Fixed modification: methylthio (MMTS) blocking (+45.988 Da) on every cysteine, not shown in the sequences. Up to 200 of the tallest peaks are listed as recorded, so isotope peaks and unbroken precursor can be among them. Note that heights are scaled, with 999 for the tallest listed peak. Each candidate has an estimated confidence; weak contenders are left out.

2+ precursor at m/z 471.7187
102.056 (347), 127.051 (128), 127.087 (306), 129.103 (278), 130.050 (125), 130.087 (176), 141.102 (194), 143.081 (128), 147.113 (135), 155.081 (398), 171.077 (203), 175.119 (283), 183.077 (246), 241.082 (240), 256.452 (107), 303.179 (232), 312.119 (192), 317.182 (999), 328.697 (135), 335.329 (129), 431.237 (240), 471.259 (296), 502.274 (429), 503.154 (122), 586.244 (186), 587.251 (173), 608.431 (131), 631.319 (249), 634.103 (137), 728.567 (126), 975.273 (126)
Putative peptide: (pyro)-QAEEAQQR 99%
PTMs: cyclisation to pyroglutamate on the N-terminus
Share of listed intensity explained: 36%
Cleavages seen: 6 of 7
From protein: Laminin subunit beta-2 (Lamb2, Q61292)
Protein positions: 1484-1491
Neutral mass: 941.423 Da
Peaks accounted for:
* 175.119 = y1
* 303.179 = y2
* 431.237 = y3
* 502.274 = y4
* 631.319 = y5
* 183.077 = b2
* 312.119 = b3
* 155.081 = a2
* 102.056 = E immonium

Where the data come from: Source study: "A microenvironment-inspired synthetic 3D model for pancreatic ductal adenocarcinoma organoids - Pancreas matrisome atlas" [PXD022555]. Sample species: Mus musculus. Sample conditions: strain: C57BL/6; material: pancreas; health: normal; extract: extracellular matrix proteins. Protease: trypsin. The experiment used Q Exactive HF-X as its mass spectrometer.